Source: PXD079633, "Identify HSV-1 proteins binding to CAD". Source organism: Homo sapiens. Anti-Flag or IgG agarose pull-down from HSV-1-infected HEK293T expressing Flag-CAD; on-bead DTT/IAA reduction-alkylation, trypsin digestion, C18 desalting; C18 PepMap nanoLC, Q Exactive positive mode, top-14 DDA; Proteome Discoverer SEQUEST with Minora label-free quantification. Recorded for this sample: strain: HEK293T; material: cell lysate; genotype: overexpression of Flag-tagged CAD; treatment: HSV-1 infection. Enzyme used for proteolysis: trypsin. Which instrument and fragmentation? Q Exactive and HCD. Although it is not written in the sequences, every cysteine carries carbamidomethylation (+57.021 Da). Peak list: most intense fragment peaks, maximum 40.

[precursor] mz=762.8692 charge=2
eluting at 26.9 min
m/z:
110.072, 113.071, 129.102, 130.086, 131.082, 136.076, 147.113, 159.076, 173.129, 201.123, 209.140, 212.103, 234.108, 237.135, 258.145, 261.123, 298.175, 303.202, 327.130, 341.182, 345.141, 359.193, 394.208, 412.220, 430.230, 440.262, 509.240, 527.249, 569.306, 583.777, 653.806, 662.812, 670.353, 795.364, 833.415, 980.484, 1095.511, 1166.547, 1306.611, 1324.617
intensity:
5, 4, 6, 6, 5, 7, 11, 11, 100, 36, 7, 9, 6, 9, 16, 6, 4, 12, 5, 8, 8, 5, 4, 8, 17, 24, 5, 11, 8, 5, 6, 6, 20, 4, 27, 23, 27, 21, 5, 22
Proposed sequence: SLGTADFYTEHGVK, 99%
Calculated monoisotopic mass: 1523.7256 Da | Mass error: -1.2 ppm | Explained intensity: 88% | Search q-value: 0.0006 | Source protein: Multifunctional protein CAD (CAD, P27708) | Protein positions: 1345-1358 | Species: Homo sapiens | Precursor neutral mass: 1523.724 Da | Cleavage: one end was not made by the enzyme
Explained peaks: y1+ at 147.113, y3+ at 303.202, y4+ at 440.262, y5+ at 569.306, y6+ at 670.353, y7+ at 833.415, y8+ at 980.484, y9+ at 1095.511, y10+ at 1166.547, y10++ at 583.777, y12+ at 1324.617, y12++ at 662.812, b2+ at 201.123, b3+ at 258.145, b4+ at 359.193, b5+ at 430.230, y1-H2O+ at 129.102, y1-NH3+ at 130.086, y12-H2O+ at 1306.611, y12-H2O++ at 653.806, b4-H2O+ at 341.182, b5-H2O+ at 412.220, b6-H2O+ at 527.249, a2+ at 173.129, int(GT-CO) at 131.082, int(GT) at 159.076, int(GTAD) at 345.141, imm H at 110.072, imm Y at 136.076